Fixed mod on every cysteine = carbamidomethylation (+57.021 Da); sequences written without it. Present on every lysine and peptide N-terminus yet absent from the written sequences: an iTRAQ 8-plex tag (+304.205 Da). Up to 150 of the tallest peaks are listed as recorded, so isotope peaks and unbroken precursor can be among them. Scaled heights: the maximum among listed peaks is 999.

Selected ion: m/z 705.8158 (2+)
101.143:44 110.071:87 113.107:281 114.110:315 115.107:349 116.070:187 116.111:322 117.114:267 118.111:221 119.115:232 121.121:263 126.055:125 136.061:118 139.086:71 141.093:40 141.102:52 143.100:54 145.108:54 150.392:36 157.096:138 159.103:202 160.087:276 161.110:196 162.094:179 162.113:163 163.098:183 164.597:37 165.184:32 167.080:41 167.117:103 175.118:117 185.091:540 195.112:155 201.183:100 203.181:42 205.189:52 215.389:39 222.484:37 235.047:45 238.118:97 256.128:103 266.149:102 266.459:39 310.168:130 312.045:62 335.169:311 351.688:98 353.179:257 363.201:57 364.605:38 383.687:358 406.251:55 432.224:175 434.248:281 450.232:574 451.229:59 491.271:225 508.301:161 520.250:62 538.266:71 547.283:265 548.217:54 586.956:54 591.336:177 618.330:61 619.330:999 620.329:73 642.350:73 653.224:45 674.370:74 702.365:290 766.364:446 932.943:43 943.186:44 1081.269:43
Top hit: EGQM(+15.99)PPPAS(+79.97)P 99%
Molecular formula: C50[13C]7H92N14[15N]O22PS
Calculated mass: 1409.6205 Da
Precursor error: -2.4 ppm
Share of listed intensity explained: 59%
Cleavages seen: 5 of 9
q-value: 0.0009
Protein match: Uncharacterized protein (PTTT1_LOCUS18687, A0A8J9T1Q0)
Location: 460-469
Taxon: Phaeodactylum tricornutum
Matched peaks: 113.107 = reporter, 114.110 = reporter, 115.107 = reporter, 116.111 = reporter, 117.114 = reporter, 118.111 = reporter, 119.115 = reporter, 121.121 = reporter, 167.117 = internal PP-CO, 185.091 = y2-H3PO4, 195.112 = internal PP, 256.128 = y3-H3PO4, 266.149 = internal PPA, 353.179 = y4-H3PO4, 363.201 = internal PPPA, 406.251 = a1, 434.248 = b1, 450.232 = y5-H3PO4, 491.271 = b2, 547.283 = y6-H3PO4, 548.217 = y5, 591.336 = a3, 619.330 = b3, 620.329 = b3+i, 702.365 = b4-CH4SO, 766.364 = b4

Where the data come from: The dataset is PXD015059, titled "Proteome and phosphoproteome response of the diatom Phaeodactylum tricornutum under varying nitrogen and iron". The biological source of the sample is Phaeodactylum tricornutum. Experimental condition: material: cells. Cleaved with trypsin. The spectra were recorded on LTQ Orbitrap Velos.